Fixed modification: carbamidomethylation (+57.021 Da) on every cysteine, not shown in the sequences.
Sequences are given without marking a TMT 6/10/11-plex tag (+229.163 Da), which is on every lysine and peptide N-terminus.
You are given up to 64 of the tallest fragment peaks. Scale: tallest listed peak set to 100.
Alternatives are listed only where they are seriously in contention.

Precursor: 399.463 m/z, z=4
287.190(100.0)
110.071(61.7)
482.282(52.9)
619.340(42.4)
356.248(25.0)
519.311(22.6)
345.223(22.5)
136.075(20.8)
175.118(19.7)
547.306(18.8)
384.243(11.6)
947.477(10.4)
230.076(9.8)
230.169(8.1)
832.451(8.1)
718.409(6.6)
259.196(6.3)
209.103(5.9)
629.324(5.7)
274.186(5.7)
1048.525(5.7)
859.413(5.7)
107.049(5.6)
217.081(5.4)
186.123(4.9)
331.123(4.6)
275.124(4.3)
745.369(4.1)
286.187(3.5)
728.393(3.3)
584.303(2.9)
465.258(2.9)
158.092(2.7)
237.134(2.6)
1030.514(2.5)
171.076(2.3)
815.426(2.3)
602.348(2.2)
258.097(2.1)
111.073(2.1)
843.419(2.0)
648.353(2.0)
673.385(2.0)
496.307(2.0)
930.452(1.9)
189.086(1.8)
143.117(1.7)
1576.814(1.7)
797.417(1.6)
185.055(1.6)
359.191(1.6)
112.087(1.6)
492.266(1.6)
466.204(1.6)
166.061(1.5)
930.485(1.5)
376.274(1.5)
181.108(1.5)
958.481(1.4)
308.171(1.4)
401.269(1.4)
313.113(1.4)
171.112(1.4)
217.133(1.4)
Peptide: GPYTDNVHHAVR (confidence 99%)
Mods: only the fixed ones; Elemental formula: C67[13C]4H108N21[15N]O20; Monoisotopic mass: 1593.8215 Da; Bond coverage: 11 of 11; From protein: Catenin alpha (NEMVEDRAFT_v1g82641, A7RIF5); Species: Nematostella vectensis; Residues whose order the peaks leave open: none
Ion assignments: 110.071 = imm. H, 111.073 = imm. H 13C, 112.087 = imm. R-NH3, 136.075 = imm. Y, 143.117 = AV-CO internal, 158.092 = y1-NH3, 171.112 = AV internal, 175.118 = y1, 181.108 = HA-CO internal, 189.086 = TD-CO internal, 209.103 = HA internal, 217.081 = TD internal, 230.076 = DN internal, 230.169 = whole tag, 237.134 = VH internal, 259.196 = a1, 274.186 = y2, 275.124 = HH internal, 287.190 = b1, 308.171 = HAV internal, 313.113 = TDN-H2O internal, 331.123 = TDN internal, 345.223 = y3, 356.248 = a2, 384.243 = b2, 465.258 = y4-NH3, 466.204 = DNVH internal, 482.282 = y4, 519.311 = a3, 547.306 = b3, 619.340 = y5, 648.353 = b4, 718.409 = y6, 745.369 = b5-H2O, 815.426 = y7-NH3, 832.451 = y7, 859.413 = b6-H2O, 930.452 = y8-NH3, 947.477 = y8, 958.481 = b7-H2O, 1030.514 = y9-H2O, 1048.525 = y9

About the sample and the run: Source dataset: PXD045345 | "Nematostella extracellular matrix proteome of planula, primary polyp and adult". The sample was prepared from Nematostella vectensis. Recorded for this sample: material: decellularized mesoglea (extracellular matrix). Proteins were digested with trypsin. The peptides were measured on Q Exactive.